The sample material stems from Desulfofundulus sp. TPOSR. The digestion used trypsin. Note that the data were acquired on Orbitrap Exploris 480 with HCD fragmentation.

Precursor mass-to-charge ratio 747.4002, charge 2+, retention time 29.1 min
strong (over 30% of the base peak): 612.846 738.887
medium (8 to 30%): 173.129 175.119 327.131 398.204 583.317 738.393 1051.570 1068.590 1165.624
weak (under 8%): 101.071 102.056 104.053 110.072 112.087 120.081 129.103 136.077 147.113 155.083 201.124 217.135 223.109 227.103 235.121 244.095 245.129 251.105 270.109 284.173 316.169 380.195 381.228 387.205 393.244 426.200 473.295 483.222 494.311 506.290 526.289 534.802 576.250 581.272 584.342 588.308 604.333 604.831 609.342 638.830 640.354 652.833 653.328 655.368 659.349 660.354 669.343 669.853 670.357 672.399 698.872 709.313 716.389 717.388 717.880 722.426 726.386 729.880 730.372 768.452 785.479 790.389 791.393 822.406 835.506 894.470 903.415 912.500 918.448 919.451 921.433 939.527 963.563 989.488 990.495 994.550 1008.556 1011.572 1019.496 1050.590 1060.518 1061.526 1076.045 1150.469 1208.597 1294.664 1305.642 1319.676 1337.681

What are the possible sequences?
PGDGVGPEIAQAARR
Est. probability: 99%
Close rivals: none

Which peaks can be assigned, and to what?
{"101.071": "imm Q", "102.056": "imm E", "112.087": "imm R-17", "155.083": "b2", "175.119": "y1", "227.103": "PE internal", "270.109": "b3", "327.131": "b4", "393.244": "y7^2", "398.204": "a5", "426.200": "b5", "473.295": "y4", "483.222": "b6", "506.290": "y9^2", "526.289": "y10-17^2", "534.802": "y10^2", "584.342": "y11^2", "604.333": "y12-17^2", "604.831": "y12-17^2 M+1", "612.846": "y12^2", "655.368": "y6-17", "670.357": "y13^2", "672.399": "y6", "698.872": "y14^2", "709.313": "b8", "738.393": "precursor-18^2", "738.887": "precursor-17^2", "768.452": "y7-17", "785.479": "y7", "822.406": "b9", "994.550": "y9-17", "1011.572": "y9", "1050.590": "y10-18", "1051.570": "y10-17", "1068.590": "y10", "1319.676": "b14"}

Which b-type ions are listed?
b2, b3, b4, b5, b6, b8, b9 and b14.

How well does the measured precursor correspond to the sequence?
With a calculated m/z of 747.3946, the error comes to +7.5 ppm.